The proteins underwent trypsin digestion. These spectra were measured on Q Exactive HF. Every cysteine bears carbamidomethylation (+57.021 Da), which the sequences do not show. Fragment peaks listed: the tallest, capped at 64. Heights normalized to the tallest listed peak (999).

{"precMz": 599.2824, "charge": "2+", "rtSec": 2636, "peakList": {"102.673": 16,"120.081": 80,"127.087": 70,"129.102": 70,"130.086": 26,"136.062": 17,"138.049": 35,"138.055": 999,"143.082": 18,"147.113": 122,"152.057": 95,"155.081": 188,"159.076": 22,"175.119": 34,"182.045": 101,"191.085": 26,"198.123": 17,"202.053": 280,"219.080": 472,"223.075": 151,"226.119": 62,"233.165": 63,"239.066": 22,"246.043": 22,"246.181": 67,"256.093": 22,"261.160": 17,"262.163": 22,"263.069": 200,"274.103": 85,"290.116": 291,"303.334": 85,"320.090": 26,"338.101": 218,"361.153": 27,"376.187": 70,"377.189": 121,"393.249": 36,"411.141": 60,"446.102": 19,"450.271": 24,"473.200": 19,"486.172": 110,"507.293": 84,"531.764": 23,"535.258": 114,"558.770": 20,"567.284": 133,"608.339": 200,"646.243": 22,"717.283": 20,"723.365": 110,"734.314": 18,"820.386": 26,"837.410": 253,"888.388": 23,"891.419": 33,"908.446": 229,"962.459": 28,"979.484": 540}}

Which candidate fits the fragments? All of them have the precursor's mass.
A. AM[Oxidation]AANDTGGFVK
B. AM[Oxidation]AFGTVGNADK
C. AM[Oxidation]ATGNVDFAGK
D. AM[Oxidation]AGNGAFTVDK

A. b and y ions matched in the spectrum: 13 for A, 5 for B, 5 for C and 5 for D.

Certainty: 99%
Peaks accounted for:
120.081	immonium F
129.102	y1-H2O
130.086	y1-NH3
143.082	int AA
147.113	y1
155.081	b2-CH4SO
159.076	int TG
191.085	a2
219.080	b2
226.119	b3-CH4SO
246.181	y2
256.093	int DTG-H2O
274.103	int DTG
290.116	b3
361.153	b4
393.249	y3
450.271	y4
507.293	y5
567.284	p-CH4SO(2+)
608.339	y6
723.365	y7
820.386	y8-NH3
837.410	y8
888.388	b10-CH4SO
891.419	y9-NH3
908.446	y9
962.459	y10-NH3
979.484	y10